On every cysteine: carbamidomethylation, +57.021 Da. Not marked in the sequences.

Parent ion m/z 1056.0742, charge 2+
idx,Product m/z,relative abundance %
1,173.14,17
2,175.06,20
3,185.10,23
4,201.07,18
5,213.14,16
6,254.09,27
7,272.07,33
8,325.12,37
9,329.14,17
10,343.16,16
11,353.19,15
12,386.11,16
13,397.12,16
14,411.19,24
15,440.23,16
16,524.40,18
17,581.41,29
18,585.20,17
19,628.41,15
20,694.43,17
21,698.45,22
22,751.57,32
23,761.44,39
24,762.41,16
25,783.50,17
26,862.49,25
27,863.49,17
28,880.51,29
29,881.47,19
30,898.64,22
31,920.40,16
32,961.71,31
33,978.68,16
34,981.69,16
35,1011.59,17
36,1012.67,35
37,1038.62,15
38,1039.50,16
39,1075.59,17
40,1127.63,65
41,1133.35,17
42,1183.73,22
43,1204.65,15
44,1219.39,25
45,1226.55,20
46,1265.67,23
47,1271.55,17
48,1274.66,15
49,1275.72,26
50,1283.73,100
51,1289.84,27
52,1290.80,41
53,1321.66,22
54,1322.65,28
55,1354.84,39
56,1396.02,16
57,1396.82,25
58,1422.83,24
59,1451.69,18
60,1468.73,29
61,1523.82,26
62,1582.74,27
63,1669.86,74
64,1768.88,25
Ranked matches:
  GLTAVSNNAGVDNFGLGLLLR[Label:13C(6)15N(4)] (99%)
Modified residues: a heavy SILAC label on R21 | Monoisotopic mass: 2110.1410 Da | Mass error: -3.4 ppm | Matched intensity: 50% | Bonds covered: 17 of 20 | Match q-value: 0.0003 | Source protein: Succinyl-CoA:3-ketoacid coenzyme A transferase 1, mitochondrial (OXCT1, P55809) | Position in protein: 84-104 | Organism: Homo sapiens | Residues whose order the peaks leave open: G1-T3
Fragment assignments:
y1 185.10
b3-H2O 254.09
b3 272.07
b4-H2O 325.12
b4 343.16
y3 411.19
y4 524.40
y5 581.41
y6 694.43
y7 751.57
y8-H2O 880.51
y8-H2O iso1 881.47
y8 898.64
y18^2+ 920.40
y9 1012.67
y10 1127.63
y11 1226.55
y12-H2O 1265.67
y12 1283.73
y13 1354.84
y14-NH3 1451.69
y14 1468.73
y15 1582.74
y16 1669.86
y17 1768.88

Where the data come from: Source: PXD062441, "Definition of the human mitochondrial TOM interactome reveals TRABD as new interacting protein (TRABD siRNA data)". The sample is from Homo sapiens. Sample conditions: strain: HEK293 Flp-In T-REx; material: whole cell lysate; medium: SILAC DMEM high glucose with 10% dialyzed FBS; time: 72 h after siRNA transfection; silac mix: TRABD siRNA versus non-targeting siRNA. The digest was prepared with trypsin. Fragmentation by HCD; spectra measured on Orbitrap Ascend. The fragment scans are low resolution (about ±0.5 m/z).